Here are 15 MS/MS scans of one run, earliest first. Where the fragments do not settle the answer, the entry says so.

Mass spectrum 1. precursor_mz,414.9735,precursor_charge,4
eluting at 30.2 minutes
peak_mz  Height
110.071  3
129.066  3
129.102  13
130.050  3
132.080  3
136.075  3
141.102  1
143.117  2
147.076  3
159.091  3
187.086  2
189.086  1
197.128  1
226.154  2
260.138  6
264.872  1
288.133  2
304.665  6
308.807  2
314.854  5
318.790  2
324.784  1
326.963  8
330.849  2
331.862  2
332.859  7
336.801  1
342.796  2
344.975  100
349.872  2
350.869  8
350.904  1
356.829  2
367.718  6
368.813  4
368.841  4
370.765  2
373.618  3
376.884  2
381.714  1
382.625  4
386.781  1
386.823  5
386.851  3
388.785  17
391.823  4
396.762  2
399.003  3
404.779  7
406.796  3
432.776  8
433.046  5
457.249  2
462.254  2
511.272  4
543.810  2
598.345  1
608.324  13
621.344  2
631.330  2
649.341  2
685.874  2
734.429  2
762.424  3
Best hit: TWYKRGGSLPARHQ (90%)
Identified fragments: 110.071 is imm H; 129.066 is y1-H2O; 130.050 is y1-NH3; 136.075 is imm Y; 147.076 is y1; 159.091 is imm W; 260.138 is a2; 288.133 is b2; 304.665 is y5 2+; 457.249 is y12 3+; 511.272 is y4; 608.324 is y5

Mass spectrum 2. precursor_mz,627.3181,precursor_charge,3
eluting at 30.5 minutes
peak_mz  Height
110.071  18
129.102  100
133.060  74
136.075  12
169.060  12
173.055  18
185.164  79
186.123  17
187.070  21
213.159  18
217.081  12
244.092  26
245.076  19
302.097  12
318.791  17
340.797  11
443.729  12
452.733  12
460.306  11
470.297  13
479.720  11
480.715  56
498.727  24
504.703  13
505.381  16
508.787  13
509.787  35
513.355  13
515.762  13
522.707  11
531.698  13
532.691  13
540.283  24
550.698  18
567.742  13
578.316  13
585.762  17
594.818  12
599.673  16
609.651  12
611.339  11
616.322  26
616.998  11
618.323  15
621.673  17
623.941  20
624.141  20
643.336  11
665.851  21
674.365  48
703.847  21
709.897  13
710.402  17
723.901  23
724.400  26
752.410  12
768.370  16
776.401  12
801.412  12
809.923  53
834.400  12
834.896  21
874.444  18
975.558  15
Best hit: VIKEKYGKDATNVGDEGG (90%)
Identified fragments: 133.060 is y2; 136.075 is imm Y; 185.164 is a2; 213.159 is b2; 244.092 is y3-H2O; 302.097 is int. GDE; 470.297 is b4; 665.851 is b12-NH3 2+; 674.365 is b12 2+; 723.901 is b13 2+; 724.400 is b13 2+ iso1; 752.410 is b14 2+; 801.412 is b15-NH3 2+; 809.923 is b15 2+; 834.400 is y16 2+; 834.896 is y16 2+ iso1; 874.444 is b16 2+

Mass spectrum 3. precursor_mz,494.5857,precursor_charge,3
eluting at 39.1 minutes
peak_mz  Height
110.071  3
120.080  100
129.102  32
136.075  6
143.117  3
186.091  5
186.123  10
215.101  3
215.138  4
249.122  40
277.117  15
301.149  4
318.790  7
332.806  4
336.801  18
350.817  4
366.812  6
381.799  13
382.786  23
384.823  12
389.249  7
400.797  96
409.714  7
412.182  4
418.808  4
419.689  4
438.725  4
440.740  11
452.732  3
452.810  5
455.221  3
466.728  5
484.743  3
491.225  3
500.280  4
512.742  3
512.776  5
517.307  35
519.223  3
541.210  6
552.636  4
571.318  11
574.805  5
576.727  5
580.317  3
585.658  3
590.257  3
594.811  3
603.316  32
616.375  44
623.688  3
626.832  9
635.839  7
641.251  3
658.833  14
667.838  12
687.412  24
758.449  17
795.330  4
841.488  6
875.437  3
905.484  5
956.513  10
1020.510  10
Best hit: FEGKDM(ox)AAVQRTL (99%)
Identified fragments: 120.080 is imm F; 186.123 is y3-H2O 2+; 215.138 is y2-H2O; 249.122 is a2; 277.117 is b2; 301.149 is int. GKD; 389.249 is y3; 500.280 is y4-NH3; 517.307 is y4; 571.318 is y11-CH4SO 2+; 574.805 is y10 2+; 603.316 is y11 2+; 616.375 is y5; 635.839 is y12-CH4SO 2+; 658.833 is y12-H2O 2+; 667.838 is y12 2+; 687.412 is y6; 758.449 is y7; 795.330 is b7; 841.488 is y8-CH4SO; 905.484 is y8; 956.513 is y9-CH4SO; 1020.510 is y9

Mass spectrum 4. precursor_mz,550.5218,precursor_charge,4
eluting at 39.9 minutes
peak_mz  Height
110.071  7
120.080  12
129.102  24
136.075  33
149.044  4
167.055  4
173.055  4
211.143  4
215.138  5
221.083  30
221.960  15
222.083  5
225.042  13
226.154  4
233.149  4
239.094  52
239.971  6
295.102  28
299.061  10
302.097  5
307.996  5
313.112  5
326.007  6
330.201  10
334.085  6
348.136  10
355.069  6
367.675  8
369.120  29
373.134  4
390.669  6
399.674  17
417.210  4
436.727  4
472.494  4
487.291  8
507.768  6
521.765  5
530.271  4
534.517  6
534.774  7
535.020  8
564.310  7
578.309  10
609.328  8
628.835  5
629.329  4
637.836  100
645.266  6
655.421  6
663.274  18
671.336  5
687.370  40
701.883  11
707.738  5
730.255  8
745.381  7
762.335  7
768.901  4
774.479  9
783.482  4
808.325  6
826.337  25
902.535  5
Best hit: M(ox)GQKDSYVGDEAQSKRGILT (90%)
Identified fragments: 136.075 is imm Y; 215.138 is y2-H2O; 233.149 is y2; 302.097 is int. GDE; 373.134 is int. GDEA; 487.291 is y9 2+; 534.517 is parent-CH4SO 4+; 609.328 is y11 2+; 628.835 is y12-H2O 2+; 629.329 is y12-NH3 2+; 637.836 is y12 2+; 645.266 is b6-H2O; 663.274 is b6; 687.370 is y13 2+; 762.335 is b7-CH4SO; 768.901 is y14 2+; 774.479 is y7; 808.325 is b7-H2O; 826.337 is b7; 902.535 is y8

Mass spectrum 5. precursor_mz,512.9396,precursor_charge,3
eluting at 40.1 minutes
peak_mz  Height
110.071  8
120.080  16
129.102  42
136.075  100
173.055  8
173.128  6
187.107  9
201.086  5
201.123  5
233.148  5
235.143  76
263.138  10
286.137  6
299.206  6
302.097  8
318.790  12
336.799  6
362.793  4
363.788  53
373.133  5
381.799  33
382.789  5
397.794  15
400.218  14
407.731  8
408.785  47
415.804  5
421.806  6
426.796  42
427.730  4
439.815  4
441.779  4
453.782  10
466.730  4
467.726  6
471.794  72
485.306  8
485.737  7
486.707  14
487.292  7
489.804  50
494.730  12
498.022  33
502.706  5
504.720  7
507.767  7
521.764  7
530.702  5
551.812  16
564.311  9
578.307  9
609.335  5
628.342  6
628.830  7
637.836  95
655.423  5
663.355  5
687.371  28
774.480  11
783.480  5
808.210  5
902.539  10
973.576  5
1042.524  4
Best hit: YVGDEAQSKRGILT (99%)
Identified fragments: 136.075 is imm Y; 233.148 is y2; 235.143 is a2; 263.138 is b2; 302.097 is int. GDE; 373.133 is int. GDEA; 487.292 is y9 2+; 551.812 is y10 2+; 628.830 is y12-H2O 2+; 637.836 is y12 2+; 687.371 is y13 2+; 774.480 is y7; 902.539 is y8; 973.576 is y9

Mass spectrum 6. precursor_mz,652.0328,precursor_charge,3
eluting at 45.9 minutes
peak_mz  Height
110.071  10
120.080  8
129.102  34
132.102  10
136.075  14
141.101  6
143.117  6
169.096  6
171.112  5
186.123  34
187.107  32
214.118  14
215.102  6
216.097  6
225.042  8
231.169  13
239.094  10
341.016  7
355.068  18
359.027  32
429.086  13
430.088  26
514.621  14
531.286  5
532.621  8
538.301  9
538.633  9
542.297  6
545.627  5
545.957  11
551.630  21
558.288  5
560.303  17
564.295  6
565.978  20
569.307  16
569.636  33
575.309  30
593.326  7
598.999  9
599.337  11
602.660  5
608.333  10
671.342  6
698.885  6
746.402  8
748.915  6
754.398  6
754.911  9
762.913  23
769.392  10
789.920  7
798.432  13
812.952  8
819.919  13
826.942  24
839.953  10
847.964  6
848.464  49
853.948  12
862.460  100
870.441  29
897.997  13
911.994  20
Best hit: SQGRLEAQKRELQQAVL (99%)
Identified fragments: 132.102 is y1; 216.097 is b2; 231.169 is y2; 542.297 is b5; 569.307 is b10-NH3 2+; 671.342 is b6; 698.885 is b12 2+; 754.398 is b13-NH3 2+; 762.913 is b13 2+; 826.942 is b14 2+; 853.948 is b15-NH3 2+; 862.460 is b15 2+; 870.441 is b8; 911.994 is b16 2+

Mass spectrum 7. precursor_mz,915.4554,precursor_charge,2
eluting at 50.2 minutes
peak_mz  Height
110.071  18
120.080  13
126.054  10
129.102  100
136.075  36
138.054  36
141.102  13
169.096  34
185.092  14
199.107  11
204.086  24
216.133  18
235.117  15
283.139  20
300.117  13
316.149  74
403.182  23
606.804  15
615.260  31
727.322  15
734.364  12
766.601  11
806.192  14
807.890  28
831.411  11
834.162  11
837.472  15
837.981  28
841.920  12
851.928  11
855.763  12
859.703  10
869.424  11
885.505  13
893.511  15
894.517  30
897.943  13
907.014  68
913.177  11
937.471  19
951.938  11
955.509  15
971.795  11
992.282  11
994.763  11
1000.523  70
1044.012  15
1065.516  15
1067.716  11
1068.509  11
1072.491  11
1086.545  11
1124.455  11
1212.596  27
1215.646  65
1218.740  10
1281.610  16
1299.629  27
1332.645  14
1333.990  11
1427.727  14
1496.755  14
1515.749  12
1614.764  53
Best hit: SKPGQFIRSVDPDSPAE (90%)
Identified fragments: 120.080 is imm F; 199.107 is b2-NH3; 216.133 is b2; 283.139 is int. PGQ; 300.117 is int. PDS; 316.149 is y3; 403.182 is y4; 615.260 is y6; 807.890 is y15 2+; 841.920 is b16 2+; 1072.491 is y10; 1215.646 is b11; 1332.645 is y12; 1427.727 is b13; 1496.755 is b14-H2O; 1614.764 is y15

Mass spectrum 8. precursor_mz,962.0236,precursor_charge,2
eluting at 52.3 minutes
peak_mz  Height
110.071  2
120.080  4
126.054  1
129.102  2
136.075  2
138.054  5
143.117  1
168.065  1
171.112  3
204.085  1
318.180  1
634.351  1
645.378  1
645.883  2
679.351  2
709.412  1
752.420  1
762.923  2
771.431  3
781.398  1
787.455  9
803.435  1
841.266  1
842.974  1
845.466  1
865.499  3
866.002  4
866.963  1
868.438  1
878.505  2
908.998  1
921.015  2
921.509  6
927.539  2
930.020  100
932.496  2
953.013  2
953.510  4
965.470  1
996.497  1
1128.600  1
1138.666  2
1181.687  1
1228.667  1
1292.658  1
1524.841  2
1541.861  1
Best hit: AVFPSIVGRPRHQGVM(ox)VG (60%); something else (40%)
Identified fragments: 110.071 is imm H; 120.080 is imm F; 143.117 is a2; 171.112 is b2; 318.180 is b3; 679.351 is y7-CH4SO; 771.431 is b8; 803.435 is y15 2+; 927.539 is b9; 930.020 is parent-CH4SO 2+; 932.496 is y9-CH4SO; 953.013 is parent-H2O 2+; 953.510 is parent-NH3 2+; 996.497 is y9; 1541.861 is y15-CH4SO

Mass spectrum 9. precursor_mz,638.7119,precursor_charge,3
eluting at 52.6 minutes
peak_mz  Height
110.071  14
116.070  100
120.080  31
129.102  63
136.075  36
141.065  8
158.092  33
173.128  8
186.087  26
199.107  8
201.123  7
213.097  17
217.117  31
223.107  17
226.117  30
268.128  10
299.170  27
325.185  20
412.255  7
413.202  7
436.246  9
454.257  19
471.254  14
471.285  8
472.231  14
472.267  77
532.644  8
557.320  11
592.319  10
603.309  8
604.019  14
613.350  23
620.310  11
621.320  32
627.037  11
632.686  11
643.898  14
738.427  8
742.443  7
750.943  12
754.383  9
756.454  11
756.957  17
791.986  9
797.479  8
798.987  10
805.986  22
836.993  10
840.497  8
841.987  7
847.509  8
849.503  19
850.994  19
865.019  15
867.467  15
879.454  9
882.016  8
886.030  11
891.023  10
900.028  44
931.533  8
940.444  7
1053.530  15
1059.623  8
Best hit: NALLVRYTKKVPQVSTP (99%)
Identified fragments: 116.070 is y1; 136.075 is imm Y; 158.092 is a2; 186.087 is b2; 199.107 is y2-H2O; 217.117 is y2; 299.170 is b3; 325.185 is int. VPQ; 412.255 is b4; 643.898 is b11 2+; 756.454 is b13 2+; 756.957 is b13 2+ iso1; 797.479 is b14-NH3 2+; 805.986 is b14 2+; 840.497 is b15-H2O 2+; 849.503 is b15 2+; 865.019 is y15 2+; 891.023 is b16-H2O 2+; 900.028 is b16 2+; 931.533 is b8; 1059.623 is b9

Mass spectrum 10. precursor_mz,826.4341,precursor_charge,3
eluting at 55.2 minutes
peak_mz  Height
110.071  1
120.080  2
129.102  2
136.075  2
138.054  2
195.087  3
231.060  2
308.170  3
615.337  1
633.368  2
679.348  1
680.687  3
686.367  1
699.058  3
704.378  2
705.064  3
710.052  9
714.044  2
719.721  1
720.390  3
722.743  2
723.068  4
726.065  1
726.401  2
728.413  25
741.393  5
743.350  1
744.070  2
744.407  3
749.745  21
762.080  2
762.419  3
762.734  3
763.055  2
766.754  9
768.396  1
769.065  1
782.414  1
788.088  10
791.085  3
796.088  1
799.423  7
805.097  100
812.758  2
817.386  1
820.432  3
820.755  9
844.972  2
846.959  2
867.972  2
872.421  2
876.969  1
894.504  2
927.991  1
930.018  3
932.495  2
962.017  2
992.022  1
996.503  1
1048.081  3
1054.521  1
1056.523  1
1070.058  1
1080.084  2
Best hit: DDAPRAVFPSIVGRPRHQGVM(ox)VG (90%)
Identified fragments: 110.071 is imm H; 120.080 is imm F; 231.060 is b2; 679.348 is y7-CH4SO; 726.065 is y20 3+; 726.401 is y20 3+ iso1; 741.393 is b14 2+; 743.350 is y7; 749.745 is y21 3+; 788.088 is y22 3+; 805.097 is parent-CH4SO 3+; 820.432 is parent-H2O 3+; 820.755 is parent-NH3 3+; 844.972 is y16-CH4SO 2+; 867.972 is b16 2+; 872.421 is b8; 876.969 is y16 2+; 927.991 is b17-NH3 2+; 930.018 is y18-CH4SO 2+; 962.017 is y18 2+; 992.022 is b18-NH3 2+; 996.503 is y9; 1056.523 is b10; 1070.058 is b20-NH3 2+; 1080.084 is y20-NH3 2+

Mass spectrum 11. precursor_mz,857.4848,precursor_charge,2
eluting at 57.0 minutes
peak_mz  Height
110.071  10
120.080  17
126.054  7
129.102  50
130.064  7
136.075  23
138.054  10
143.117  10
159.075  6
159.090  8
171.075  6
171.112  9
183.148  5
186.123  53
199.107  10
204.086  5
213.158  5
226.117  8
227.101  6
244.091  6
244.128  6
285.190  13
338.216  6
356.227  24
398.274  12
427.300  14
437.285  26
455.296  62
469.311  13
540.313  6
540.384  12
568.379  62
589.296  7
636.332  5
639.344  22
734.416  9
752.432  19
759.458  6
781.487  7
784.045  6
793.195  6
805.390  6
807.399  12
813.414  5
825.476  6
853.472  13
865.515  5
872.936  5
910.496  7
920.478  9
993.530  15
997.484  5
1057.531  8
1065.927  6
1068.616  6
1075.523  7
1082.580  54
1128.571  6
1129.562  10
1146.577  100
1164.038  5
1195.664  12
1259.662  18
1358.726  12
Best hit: AVGKVIPELNGKLTGM(ox)A (90%)
Identified fragments: 143.117 is a2; 171.112 is b2; 285.190 is int. VGK; 338.216 is b4-H2O; 356.227 is b4; 398.274 is int. GKVI; 427.300 is a5; 437.285 is b5-H2O; 455.296 is b5; 540.384 is a6; 568.379 is b6; 636.332 is y6; 639.344 is int. PELNGK; 807.399 is y8; 825.476 is parent-CH4SO 2+; 920.478 is y9; 1082.580 is y11-CH4SO; 1128.571 is y11-H2O; 1146.577 is y11; 1195.664 is y12-CH4SO; 1259.662 is y12; 1358.726 is y13

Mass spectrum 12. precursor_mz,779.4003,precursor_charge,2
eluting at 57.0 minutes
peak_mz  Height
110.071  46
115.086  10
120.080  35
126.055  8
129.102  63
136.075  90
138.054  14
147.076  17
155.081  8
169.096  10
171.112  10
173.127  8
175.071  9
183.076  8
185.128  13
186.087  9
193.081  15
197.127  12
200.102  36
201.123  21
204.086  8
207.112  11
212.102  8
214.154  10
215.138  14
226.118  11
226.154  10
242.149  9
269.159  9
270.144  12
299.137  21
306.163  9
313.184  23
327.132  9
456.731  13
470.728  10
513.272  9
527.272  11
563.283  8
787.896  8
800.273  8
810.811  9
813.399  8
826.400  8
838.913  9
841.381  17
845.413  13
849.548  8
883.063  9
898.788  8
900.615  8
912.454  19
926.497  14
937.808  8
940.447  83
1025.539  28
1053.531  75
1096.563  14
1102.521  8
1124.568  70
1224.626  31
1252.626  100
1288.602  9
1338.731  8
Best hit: YYGTREAVIAQISS (99%)
Identified fragments: 136.075 is imm Y; 171.112 is int. AV; 173.127 is int. IS-CO; 175.071 is y2-H2O; 185.128 is int. IA; 193.081 is y2; 200.102 is int. AQ; 201.123 is int. IS; 214.154 is int. QI-CO; 242.149 is int. QI; 299.137 is a2; 306.163 is y3; 313.184 is int. IAQ; 327.132 is b2; 470.728 is b8 2+; 527.272 is b9 2+; 841.381 is b7; 912.454 is a8; 940.447 is b8; 1025.539 is a9; 1053.531 is b9; 1124.568 is b10; 1224.626 is a11; 1252.626 is b11

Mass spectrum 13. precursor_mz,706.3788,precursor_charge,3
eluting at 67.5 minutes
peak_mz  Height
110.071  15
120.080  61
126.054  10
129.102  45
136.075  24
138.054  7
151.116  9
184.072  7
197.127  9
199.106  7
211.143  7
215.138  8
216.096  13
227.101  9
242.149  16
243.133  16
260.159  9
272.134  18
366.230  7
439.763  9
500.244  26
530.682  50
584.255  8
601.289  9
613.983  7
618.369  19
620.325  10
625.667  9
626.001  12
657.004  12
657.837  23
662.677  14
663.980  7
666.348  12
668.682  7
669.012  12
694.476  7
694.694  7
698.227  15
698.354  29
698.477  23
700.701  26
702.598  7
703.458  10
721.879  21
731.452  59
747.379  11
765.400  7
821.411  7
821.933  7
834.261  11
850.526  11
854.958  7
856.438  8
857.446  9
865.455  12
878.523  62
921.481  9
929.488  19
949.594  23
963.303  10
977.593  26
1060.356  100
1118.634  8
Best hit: RDRDLEVDTTLKSLSQQI (99%)
Identified fragments: 242.149 is y2-H2O; 243.133 is y2-NH3; 260.159 is y2; 272.134 is b2; 500.244 is b8 2+; 601.289 is b10 2+; 657.837 is b11 2+; 700.701 is parent-NH3 3+; 721.879 is b12 2+; 765.400 is b13 2+; 821.933 is b14 2+; 856.438 is b15-H2O 2+; 865.455 is b15 2+; 929.488 is b16 2+; 1118.634 is y10

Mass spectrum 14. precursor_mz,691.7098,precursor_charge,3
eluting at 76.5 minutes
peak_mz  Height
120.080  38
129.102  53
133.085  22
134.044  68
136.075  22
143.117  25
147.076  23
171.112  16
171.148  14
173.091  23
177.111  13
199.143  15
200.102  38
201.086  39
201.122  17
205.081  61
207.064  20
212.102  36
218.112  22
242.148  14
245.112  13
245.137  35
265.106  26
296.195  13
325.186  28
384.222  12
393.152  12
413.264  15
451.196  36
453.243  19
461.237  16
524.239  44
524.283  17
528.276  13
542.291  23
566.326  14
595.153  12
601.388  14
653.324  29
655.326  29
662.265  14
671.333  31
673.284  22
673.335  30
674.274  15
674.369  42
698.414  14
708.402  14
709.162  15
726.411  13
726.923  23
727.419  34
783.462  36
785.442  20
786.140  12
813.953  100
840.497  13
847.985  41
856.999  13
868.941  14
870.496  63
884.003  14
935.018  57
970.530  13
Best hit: SSPSAKDIKKILDSVGIEAD (90%)
Identified fragments: 134.044 is y1; 147.076 is a2; 205.081 is y2; 384.222 is int. PSAK; 785.442 is b15 2+; 813.953 is b16 2+; 870.496 is b17 2+; 935.018 is b18 2+; 970.530 is b19 2+

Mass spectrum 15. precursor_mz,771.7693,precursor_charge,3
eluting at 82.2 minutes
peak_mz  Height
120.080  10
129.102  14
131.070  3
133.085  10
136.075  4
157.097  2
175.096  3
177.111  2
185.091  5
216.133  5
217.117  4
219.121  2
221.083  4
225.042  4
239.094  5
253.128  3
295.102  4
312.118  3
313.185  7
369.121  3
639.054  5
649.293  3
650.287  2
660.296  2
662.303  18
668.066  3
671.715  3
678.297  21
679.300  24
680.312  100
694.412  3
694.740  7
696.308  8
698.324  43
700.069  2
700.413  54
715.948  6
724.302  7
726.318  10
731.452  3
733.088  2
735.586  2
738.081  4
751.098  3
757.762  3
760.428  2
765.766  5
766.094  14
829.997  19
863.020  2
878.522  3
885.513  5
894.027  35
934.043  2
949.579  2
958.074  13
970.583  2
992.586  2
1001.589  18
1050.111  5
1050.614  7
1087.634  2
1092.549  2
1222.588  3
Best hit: (ac)-GDPSKQDILTIFKRLRSVPT (90%)
Identified fragments: 120.080 is imm F; 217.117 is y2; 312.118 is b3; 313.185 is int. PSK; 668.066 is y17 3+; 700.413 is y18 3+; 715.948 is y12 2+; 765.766 is parent-H2O 3+; 766.094 is parent-NH3 3+; 829.997 is y14 2+; 885.513 is y15-NH3 2+; 894.027 is y15 2+; 958.074 is y16 2+; 992.586 is y17-H2O 2+; 1001.589 is y17 2+; 1050.111 is y18 2+; 1050.614 is y18 2+ iso1

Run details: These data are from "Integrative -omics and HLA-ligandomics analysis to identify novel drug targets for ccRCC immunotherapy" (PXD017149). Sampled organism(s): Homo sapiens. Sample details: material: tumor tissue; clinical group: clear cell renal cell carcinoma; extract: HLA class II peptides (Tü39 and L243 immunoprecipitation). Digestion protocol: none (no protease). MS instrument: LTQ Orbitrap | fragmentation: HCD.